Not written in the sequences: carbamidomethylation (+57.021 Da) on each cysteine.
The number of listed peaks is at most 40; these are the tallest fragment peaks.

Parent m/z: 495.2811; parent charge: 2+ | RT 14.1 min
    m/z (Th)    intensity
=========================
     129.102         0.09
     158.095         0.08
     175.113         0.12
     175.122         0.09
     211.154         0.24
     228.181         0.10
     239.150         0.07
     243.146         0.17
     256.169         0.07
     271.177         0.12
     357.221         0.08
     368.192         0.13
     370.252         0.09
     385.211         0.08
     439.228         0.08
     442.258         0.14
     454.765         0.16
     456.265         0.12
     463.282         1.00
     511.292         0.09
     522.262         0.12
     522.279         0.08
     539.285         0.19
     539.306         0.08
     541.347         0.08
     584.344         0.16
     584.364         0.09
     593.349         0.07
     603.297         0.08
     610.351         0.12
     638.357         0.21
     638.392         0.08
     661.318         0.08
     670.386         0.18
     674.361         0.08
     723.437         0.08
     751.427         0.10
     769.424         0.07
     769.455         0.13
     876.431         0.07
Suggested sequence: RVEAM(ox)VIR
Chance of being right: 0.90
Molecular formula: C41H76N14O12S
Monoisotopic mass: 988.5488 Da
Precursor error: -1.1 ppm
Share of listed intensity explained: 46%
From protein: Cytoplasmic dynein 2 intermediate chain 2 (Dync2i2, Q5U4F6)
Location: 115-122
Fragment matches: precursor-CH4SO++ = 463.282, y6-CH4SO = 670.386, b3-NH3 = 368.192, y7-CH4SO = 769.455, y2-NH3 = 271.177, b4 = 456.265, a2 = 228.181, y1 = 175.122, y3-NH3 = 370.252, b4-NH3 = 439.228, y5-CH4SO = 541.347, a3 = 357.221, b5 = 603.297, y1-NH3 = 158.095, b2-NH3 = 239.150

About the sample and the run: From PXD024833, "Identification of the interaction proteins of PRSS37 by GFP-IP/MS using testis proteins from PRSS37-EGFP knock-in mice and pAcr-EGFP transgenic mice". Biological source: Mus musculus. Experimental condition: material: testis; genotype: PRSS37-EGFP knock-in heterozygous; extract: anti-GFP immunoprecipitation. The proteins had been digested by trypsin. Mass spectrometer: TripleTOF 5600.